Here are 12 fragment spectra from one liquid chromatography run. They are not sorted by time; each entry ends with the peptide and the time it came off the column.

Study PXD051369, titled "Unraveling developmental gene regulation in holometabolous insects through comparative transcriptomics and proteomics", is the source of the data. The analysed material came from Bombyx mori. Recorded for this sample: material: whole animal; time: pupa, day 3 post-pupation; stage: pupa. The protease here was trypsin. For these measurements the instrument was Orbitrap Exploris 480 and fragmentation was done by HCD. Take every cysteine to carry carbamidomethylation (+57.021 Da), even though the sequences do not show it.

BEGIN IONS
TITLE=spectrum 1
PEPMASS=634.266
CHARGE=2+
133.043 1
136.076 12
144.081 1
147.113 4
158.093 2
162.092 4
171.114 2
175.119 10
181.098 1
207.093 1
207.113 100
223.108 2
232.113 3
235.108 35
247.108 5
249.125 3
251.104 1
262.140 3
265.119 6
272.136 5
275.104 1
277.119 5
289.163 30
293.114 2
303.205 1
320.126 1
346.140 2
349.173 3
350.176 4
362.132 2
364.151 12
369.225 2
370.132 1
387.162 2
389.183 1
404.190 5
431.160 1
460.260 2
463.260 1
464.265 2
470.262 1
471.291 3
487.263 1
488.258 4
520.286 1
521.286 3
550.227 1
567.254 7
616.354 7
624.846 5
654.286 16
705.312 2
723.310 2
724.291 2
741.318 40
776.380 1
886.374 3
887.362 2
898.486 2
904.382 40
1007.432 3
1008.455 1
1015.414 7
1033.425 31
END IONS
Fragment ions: Y immonium = 136.076, y1-NH3 = 158.093, y1 = 175.119, a2 = 207.113, YS-CO internal = 223.108, b2 = 235.108, FE-CO internal = 249.125, YS internal = 251.104, EY-CO internal = 265.119, y2-NH3 = 272.136, EY-H2O internal = 275.104, FE internal = 277.119, y2 = 289.163, EY internal = 293.114, b3-H2O = 346.140, b3 = 364.151, y3-NH3 = 387.162, y3 = 404.190, y4-NH3 = 550.227, y4 = 567.254, y5 = 654.286, y6-H2O = 723.310, y6-NH3 = 724.291, y6 = 741.318, y7-H2O = 886.374, y7-NH3 = 887.362, y7 = 904.382, y8-H2O = 1015.414, y8 = 1033.425
First choice: SFEYSSYDNR
Confidence: 0.99
Other possibilities: none in contention
Recorded at 48.0 min

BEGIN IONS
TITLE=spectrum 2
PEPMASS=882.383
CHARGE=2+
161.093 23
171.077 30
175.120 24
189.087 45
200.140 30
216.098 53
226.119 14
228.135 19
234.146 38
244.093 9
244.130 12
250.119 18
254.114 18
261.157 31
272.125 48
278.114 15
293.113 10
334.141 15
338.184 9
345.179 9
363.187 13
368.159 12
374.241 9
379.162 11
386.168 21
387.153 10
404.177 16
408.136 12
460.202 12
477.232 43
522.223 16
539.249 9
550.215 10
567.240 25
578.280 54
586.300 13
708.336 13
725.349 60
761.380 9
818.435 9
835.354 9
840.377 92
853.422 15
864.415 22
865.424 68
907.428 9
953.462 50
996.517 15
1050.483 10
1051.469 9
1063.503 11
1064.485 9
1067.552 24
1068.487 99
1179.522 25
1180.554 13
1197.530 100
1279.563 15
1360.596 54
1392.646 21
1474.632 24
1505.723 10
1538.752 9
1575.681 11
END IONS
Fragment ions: a2 = 161.093, b2-H2O = 171.077, b2 = 189.087, TN internal = 216.098, y2 = 234.146, NE internal = 244.093, NY-CO internal = 250.119, b3-H2O = 272.125, NY internal = 278.114, YE internal = 293.113, y3-H2O = 345.179, y3 = 363.187, TNY internal = 379.162, b4-H2O = 386.168, b4-NH3 = 387.153, b4 = 404.177, y4-NH3 = 460.202, y4 = 477.232, a5 = 539.249, b5-NH3 = 550.215, b5 = 567.240, y5 = 578.280, y6 = 725.349, y7 = 840.377, y8 = 953.462, y9-H2O = 1050.483, y9-NH3 = 1051.469, y9 = 1068.487, y10-H2O = 1179.522, y10 = 1197.530, y11 = 1360.596, y12 = 1474.632, y13 = 1575.681
First choice: STTNYEDIDFTNESK
Confidence: 0.99
Other possibilities: none in contention
Recorded at 65.1 min

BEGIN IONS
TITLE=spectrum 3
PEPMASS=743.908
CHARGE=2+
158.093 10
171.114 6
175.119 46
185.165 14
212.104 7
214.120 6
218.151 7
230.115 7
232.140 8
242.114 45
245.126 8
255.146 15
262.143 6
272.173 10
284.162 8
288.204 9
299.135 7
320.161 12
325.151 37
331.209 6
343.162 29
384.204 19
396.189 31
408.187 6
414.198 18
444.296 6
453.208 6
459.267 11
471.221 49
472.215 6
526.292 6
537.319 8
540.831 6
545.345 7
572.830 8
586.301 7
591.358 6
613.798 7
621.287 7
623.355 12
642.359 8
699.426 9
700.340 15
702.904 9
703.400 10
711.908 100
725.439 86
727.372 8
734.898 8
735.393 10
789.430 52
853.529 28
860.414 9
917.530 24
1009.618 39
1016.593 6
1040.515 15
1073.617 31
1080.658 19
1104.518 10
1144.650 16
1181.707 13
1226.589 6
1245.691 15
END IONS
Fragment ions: y1-NH3 = 158.093, y1 = 175.119, QT-H2O internal = 212.104, a2 = 214.120, QT internal = 230.115, y2 = 232.140, b2 = 242.114, b3-H2O = 325.151, y3 = 331.209, b3 = 343.162, b4-H2O = 396.189, b4 = 414.198, y4 = 444.296, b5-H2O = 453.208, y8++ = 459.267, b5 = 471.221, y10++ = 537.319, y11-CH4SO++ = 540.831, y5 = 545.345, y11++ = 572.830, y12-CH4SO++ = 591.358, y12++ = 623.355, precursor-CH4SO++ = 711.908, precursor-H2O++ = 734.898, precursor-NH3++ = 735.393, y7 = 789.430, y8-CH4SO = 853.529, y8 = 917.530, y10-CH4SO = 1009.618, y9 = 1016.593, y10 = 1073.617, y11-CH4SO = 1080.658, y11 = 1144.650, y12-CH4SO = 1181.707, y12 = 1245.691
First choice: (ac)-AQTAGVKPM(ox)TIVGR
Confidence: 0.99
Other possibilities: none in contention
Recorded at 57.0 min

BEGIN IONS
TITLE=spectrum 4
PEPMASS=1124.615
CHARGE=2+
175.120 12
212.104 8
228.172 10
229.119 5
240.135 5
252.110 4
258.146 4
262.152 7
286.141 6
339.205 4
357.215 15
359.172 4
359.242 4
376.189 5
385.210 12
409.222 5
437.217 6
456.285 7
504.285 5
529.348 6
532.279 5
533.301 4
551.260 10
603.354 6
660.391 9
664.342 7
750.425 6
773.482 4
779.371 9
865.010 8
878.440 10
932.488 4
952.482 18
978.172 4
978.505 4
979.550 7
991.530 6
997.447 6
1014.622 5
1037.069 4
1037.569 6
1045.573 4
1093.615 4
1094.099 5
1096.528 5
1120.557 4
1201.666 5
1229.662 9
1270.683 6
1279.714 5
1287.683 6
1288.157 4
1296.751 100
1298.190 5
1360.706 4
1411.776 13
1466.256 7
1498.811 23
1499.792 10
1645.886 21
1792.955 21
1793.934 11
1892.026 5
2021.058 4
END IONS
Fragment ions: y1 = 175.120, b2 = 228.172, EV internal = 229.119, KE-H2O internal = 240.135, KE internal = 258.146, b3-H2O = 339.205, b3 = 357.215, y3 = 359.242, EVF internal = 376.189, b4 = 456.285, KEVF internal = 504.285, y5 = 529.348, b5 = 603.354, y6 = 660.391, b6 = 750.425, y7 = 773.482, b8 = 952.482, y9 = 1014.622, b19++ = 1037.569, y12-NH3 = 1279.714, y12 = 1296.751, y13 = 1411.776, y14 = 1498.811, y15 = 1645.886, y16 = 1792.955, y17 = 1892.026, y18 = 2021.058
First choice: VKEVFFSDPGQQLIMGIIAR
Confidence: 0.99
Other possibilities: none in contention
Recorded at 113.0 min

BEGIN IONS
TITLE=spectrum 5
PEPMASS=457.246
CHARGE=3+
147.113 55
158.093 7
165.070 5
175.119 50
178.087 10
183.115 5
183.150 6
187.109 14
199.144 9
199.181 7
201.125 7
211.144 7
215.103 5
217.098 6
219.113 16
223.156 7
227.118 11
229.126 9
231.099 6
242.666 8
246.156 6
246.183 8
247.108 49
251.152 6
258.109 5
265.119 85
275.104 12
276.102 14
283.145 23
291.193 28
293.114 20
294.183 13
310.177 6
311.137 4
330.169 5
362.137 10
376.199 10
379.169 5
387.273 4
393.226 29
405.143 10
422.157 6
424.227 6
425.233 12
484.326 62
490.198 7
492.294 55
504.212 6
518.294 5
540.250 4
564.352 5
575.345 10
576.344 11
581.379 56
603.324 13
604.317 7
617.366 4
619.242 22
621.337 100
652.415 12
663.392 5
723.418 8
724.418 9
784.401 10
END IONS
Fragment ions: y1-NH3 = 158.093, y1 = 175.119, a2 = 187.109, b2 = 215.103, y4++ = 242.666, y5++ = 291.193, b3 = 362.137, y3 = 387.273, M(ox)QE internal = 405.143, y4 = 484.326, b4 = 490.198, VM(ox)QE internal = 504.212, y5-NH3 = 564.352, y5 = 581.379, b5 = 619.242, y6 = 652.415
First choice: DVM(ox)QEVAPPIVR
Confidence: 0.90
Other possibilities: none in contention
Recorded at 71.6 min

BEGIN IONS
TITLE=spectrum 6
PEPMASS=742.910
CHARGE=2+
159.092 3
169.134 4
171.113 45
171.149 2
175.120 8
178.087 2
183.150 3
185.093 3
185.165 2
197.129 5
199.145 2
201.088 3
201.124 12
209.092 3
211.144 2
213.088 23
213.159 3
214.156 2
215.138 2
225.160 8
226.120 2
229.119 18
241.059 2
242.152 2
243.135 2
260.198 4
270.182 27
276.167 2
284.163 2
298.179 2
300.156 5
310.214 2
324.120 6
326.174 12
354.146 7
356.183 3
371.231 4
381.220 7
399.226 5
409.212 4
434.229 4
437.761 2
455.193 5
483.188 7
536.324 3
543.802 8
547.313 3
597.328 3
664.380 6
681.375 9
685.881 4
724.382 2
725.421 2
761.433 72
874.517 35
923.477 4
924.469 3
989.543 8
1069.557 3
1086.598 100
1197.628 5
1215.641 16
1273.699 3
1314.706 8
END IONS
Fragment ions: b2 = 171.113, VV-CO internal = 171.149, y1 = 175.120, LP-CO internal = 183.150, PD-CO internal = 185.093, LT-H2O internal = 197.129, VV internal = 199.145, VE-CO internal = 201.124, LP internal = 211.144, PD internal = 213.088, LT internal = 215.138, PGA internal = 226.120, VE internal = 229.119, b3 = 270.182, y2 = 276.167, VEP internal = 326.174, a4 = 371.231, y7++ = 381.220, b4 = 399.226, y8++ = 437.761, y4 = 536.324, y10++ = 543.802, y6 = 664.380, y7 = 761.433, y8 = 874.517, y9 = 989.543, y10 = 1086.598, y11-H2O = 1197.628, y11 = 1215.641, y12 = 1314.706
First choice: AVVEPDLPGAFLTR
Confidence: 0.99
Other possibilities: none in contention
Recorded at 101.5 min

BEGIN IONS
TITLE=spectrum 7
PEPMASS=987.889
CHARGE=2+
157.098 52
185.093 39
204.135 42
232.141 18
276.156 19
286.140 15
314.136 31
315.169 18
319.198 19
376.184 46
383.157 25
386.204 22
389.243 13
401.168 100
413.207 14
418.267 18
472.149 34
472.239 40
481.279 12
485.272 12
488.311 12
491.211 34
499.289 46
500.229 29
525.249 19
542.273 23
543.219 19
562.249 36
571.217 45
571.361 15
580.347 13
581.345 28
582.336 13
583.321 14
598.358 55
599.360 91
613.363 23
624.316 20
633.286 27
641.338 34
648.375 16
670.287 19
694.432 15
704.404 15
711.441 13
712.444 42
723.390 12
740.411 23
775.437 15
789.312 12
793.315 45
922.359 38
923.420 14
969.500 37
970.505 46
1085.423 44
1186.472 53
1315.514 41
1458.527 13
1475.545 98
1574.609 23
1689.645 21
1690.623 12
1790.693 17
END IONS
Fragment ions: a2 = 157.098, b2 = 185.093, y2 = 204.135, b3 = 286.140, PTD internal = 314.136, y4 = 376.184, b4-H2O = 383.157, b4 = 401.168, PTDV internal = 413.207, y5 = 491.211, y10++ = 543.219, y6 = 562.249, y7 = 633.286, b7 = 789.312, y8 = 793.315, y9 = 922.359, y10 = 1085.423, y11 = 1186.472, y12 = 1315.514, y13-NH3 = 1458.527, y13 = 1475.545, y14 = 1574.609, y15 = 1689.645, y16 = 1790.693
First choice: SPTDVCETYECAADGDGK
Confidence: 0.99
Other possibilities: none in contention
Recorded at 52.2 min

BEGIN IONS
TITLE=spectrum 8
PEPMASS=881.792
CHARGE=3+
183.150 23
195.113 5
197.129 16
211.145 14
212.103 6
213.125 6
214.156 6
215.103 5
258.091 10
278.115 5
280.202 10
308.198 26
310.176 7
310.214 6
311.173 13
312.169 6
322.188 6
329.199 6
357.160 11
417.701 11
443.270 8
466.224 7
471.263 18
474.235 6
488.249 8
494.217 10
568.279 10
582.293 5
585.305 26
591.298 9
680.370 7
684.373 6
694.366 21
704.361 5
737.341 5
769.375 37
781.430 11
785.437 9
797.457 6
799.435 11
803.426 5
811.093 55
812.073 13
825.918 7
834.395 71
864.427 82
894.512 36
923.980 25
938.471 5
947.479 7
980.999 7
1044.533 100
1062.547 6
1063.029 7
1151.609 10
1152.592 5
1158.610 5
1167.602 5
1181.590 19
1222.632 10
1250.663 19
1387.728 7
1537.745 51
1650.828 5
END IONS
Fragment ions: PI-CO internal = 183.150, b2-H2O = 195.113, VP internal = 197.129, PI internal = 211.145, NP internal = 212.103, b2 = 213.125, PC internal = 258.091, YN internal = 278.115, PPI internal = 308.198, b3 = 310.176, PVI internal = 310.214, NPV internal = 311.173, y3-NH3 = 312.169, PCV internal = 357.160, y8++ = 417.701, PPIY internal = 471.263, YNPV internal = 474.235, PIYN internal = 488.249, PCVH internal = 494.217, PPIYN internal = 585.305, y11++ = 591.298, PIYNPV internal = 684.373, PCVHPI internal = 704.361, y7 = 737.341, y14++ = 769.375, y22+++ = 811.093, y15++ = 825.918, y8 = 834.395, y17++ = 923.980, y9 = 947.479, y18++ = 980.999, y10 = 1044.533, y21++ = 1167.602, y11 = 1181.590, y14 = 1537.745, y15 = 1650.828
First choice: (ac)-AVPPIYNPVIPCVHPIPGGMYPGR
Confidence: 0.99
Other possibilities: none in contention
Recorded at 113.4 min

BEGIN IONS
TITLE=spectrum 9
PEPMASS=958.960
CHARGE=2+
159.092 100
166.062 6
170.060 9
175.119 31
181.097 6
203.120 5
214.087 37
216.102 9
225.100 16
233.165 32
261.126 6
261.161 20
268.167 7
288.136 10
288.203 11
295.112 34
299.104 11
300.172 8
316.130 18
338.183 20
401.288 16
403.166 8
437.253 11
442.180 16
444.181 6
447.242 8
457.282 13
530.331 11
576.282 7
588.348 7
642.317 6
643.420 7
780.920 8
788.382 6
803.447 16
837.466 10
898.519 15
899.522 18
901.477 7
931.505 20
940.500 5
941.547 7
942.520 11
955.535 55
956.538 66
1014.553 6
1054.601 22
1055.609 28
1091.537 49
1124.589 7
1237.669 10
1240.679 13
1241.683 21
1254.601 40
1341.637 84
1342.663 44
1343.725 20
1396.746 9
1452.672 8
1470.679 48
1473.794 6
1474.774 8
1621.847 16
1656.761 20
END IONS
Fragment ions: W immonium = 159.092, y1 = 175.119, a2 = 233.165, b2 = 261.161, WE-CO internal = 288.136, y2 = 288.203, LW internal = 300.172, WE internal = 316.130, y3 = 401.288, CLE internal = 403.166, b3 = 447.242, y4 = 530.331, b4 = 576.282, y5 = 643.420, y6 = 803.447, y7 = 931.505, y8 = 1091.537, y9 = 1254.601, y10 = 1341.637, y11-H2O = 1452.672, y11 = 1470.679, y12 = 1656.761
First choice: FLWESYCQCLELLR
Confidence: 0.99
Other possibilities: none in contention
Likely also present: FM(ox)FMTWVGPNVSVINR, 2+, precursor 957.47. Ions: b2 = 295.112, b3 = 442.180, y5 = 588.348, y8 = 898.519, y9 = 955.535, y10 = 1054.601, y11 = 1240.679
Recorded at 112.3 min

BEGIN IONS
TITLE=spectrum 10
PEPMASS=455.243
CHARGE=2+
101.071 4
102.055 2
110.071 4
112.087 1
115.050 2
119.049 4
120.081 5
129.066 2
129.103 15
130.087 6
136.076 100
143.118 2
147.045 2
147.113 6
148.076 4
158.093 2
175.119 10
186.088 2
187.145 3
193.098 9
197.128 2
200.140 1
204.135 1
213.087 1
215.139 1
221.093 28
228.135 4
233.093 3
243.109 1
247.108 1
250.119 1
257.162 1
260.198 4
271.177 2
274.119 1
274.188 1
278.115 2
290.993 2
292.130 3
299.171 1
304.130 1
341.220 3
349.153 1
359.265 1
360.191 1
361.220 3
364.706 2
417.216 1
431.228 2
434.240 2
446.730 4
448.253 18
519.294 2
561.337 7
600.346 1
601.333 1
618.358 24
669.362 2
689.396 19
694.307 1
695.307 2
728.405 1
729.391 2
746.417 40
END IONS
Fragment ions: GA-CO internal = 101.071, R-NH3 immonium = 112.087, GA internal = 129.066, Y immonium = 136.076, y1-NH3 = 158.093, y1 = 175.119, GAG internal = 186.088, a2 = 193.098, b2 = 221.093, y2-NH3 = 257.162, b3-H2O = 274.119, y2 = 274.188, b3 = 292.130, GAGL internal = 299.171, b4 = 349.153, y3 = 361.220, y8-H2O++ = 364.706, y4-NH3 = 431.228, precursor-NH3++ = 446.730, y4 = 448.253, y5 = 561.337, y6-H2O = 600.346, y6-NH3 = 601.333, y6 = 618.358, y7 = 689.396, y8-H2O = 728.405, y8-NH3 = 729.391, y8 = 746.417
First choice: YGAGLSSVR
Confidence: 0.99
Other possibilities: none in contention
Recorded at 42.6 min

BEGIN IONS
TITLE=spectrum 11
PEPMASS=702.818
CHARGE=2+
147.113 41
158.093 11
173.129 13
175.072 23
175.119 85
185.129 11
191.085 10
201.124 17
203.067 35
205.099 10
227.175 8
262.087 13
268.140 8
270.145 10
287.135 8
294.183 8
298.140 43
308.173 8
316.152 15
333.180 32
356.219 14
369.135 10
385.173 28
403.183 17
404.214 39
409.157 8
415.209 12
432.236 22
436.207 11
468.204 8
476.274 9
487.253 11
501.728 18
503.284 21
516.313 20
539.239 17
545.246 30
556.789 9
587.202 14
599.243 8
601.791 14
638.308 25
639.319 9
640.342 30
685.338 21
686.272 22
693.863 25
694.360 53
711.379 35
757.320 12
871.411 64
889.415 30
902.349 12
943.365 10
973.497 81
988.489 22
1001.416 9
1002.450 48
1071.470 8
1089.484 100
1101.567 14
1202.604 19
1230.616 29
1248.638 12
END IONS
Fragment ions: y1 = 147.113, SL-CO internal = 173.129, a2 = 175.072, SL internal = 201.124, b2 = 203.067, b3-H2O = 298.140, AHV internal = 308.173, b3 = 316.152, y3 = 333.180, CAH internal = 369.135, b4-H2O = 385.173, b4 = 403.183, y4 = 404.214, y8++ = 436.207, CAHV internal = 468.204, y9++ = 501.728, y5 = 503.284, y10++ = 545.246, y11++ = 601.791, y6 = 640.342, y7-NH3 = 694.360, y7 = 711.379, y8 = 871.411, b8 = 902.349, b9 = 1001.416, y9 = 1002.450, y10-H2O = 1071.470, y10 = 1089.484
First choice: DSLSMCAHVAGEK
Confidence: 0.99
Other possibilities: none in contention
Likely also present: FGARPSGSEVLER, 2+, precursor 702.87. Ions: y1 = 175.119, b2 = 205.099, b4 = 432.236, y4 = 516.313, b9 = 889.415, y9 = 973.497, b10 = 988.489, b11 = 1101.567, b12 = 1230.616
Recorded at 45.4 min

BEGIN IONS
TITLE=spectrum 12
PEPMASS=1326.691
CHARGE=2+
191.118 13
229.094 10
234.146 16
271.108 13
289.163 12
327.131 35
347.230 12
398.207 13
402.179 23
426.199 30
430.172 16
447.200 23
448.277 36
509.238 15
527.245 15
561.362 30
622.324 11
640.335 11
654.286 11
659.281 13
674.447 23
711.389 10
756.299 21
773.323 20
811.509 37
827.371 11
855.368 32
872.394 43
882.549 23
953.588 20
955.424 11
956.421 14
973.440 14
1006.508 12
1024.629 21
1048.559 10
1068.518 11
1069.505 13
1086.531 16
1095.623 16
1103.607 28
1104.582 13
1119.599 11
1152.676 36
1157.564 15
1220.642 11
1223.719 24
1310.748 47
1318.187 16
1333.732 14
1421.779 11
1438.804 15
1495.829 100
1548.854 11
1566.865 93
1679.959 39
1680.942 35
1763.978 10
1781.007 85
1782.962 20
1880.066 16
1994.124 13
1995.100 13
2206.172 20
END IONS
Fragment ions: a2 = 191.118, GGN internal = 229.094, y2 = 234.146, NPD internal = 327.131, y3 = 347.230, PDNV internal = 426.199, b5-NH3 = 430.172, b5 = 447.200, y4 = 448.277, PDNVT internal = 527.245, y5 = 561.362, PDNVTL internal = 640.335, b7 = 659.281, y6 = 674.447, y15-NH3++ = 711.389, b8-NH3 = 756.299, b8 = 773.323, y7 = 811.509, b9-NH3 = 855.368, b9 = 872.394, y8 = 882.549, y9 = 953.588, b10-H2O = 955.424, b10-NH3 = 956.421, b10 = 973.440, y10 = 1024.629, b11-H2O = 1068.518, b11-NH3 = 1069.505, b11 = 1086.531, y23++ = 1103.607, y12 = 1152.676, b12 = 1157.564, y13 = 1223.719, y14 = 1310.748, precursor-NH3++ = 1318.187, y15-NH3 = 1421.779, y15 = 1438.804, y16 = 1495.829, y17-H2O = 1548.854, y17 = 1566.865, y18 = 1679.959, y19-NH3 = 1763.978, y19 = 1781.007, y20 = 1880.066, y21 = 1994.124, y23 = 2206.172
First choice: AFGGNPDNVTLAGQSAGAAAAHLLTLSK
Confidence: 0.99
Other possibilities: none in contention
Recorded at 103.3 min